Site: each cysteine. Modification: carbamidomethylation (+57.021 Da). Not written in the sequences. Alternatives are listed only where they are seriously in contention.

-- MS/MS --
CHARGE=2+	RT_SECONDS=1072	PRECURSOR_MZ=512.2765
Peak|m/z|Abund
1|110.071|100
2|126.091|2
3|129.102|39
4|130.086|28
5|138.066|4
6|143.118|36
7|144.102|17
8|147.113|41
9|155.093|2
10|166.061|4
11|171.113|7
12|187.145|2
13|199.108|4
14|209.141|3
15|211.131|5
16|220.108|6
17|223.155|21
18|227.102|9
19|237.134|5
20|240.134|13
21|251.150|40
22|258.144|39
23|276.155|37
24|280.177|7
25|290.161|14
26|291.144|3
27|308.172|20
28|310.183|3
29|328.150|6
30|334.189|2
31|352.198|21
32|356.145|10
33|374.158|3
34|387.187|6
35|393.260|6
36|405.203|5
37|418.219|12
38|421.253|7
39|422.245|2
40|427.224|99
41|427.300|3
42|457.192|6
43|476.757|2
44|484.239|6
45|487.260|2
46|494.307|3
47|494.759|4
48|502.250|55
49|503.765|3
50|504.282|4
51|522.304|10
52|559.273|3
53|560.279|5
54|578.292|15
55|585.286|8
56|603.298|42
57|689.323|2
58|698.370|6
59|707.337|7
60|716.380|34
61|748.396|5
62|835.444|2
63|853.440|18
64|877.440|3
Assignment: IHGLTPEEK (60%); or IHGTLPEEK (15%)
The order of two neighbouring residues is in doubt.
Observed mass: 1022.538 Da
Peak identities under the best match:
110.07,immonium H
129.10,y(1)-H2O
130.09,y(1)-NH3
143.12,internal GL-CO
147.11,y(1)
171.11,internal GL
199.11,internal TP
211.13,b(4)++
223.16,a(2)
227.10,internal PE
251.15,b(2)
258.14,y(2)-H2O
276.16,y(2)
280.18,a(3)
290.16,b(3)-H2O
308.17,b(3)
310.18,b(6)++
328.15,internal TPE
356.15,internal PEE
387.19,y(3)-H2O
393.26,a(4)
421.25,b(4)
457.19,internal TPEE
484.24,y(4)-H2O
494.31,a(5)
502.25,y(4)
503.77,parent-NH3++
522.30,b(5)
585.29,y(5)-H2O
603.30,y(5)
698.37,y(6)-H2O
716.38,y(6)
748.40,b(7)
877.44,b(8)

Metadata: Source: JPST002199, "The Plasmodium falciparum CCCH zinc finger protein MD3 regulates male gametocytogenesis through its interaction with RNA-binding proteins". Sample details: organism: Plasmodium falciparum. The proteins underwent trypsin digestion. Spectra were acquired by HCD fragmentation.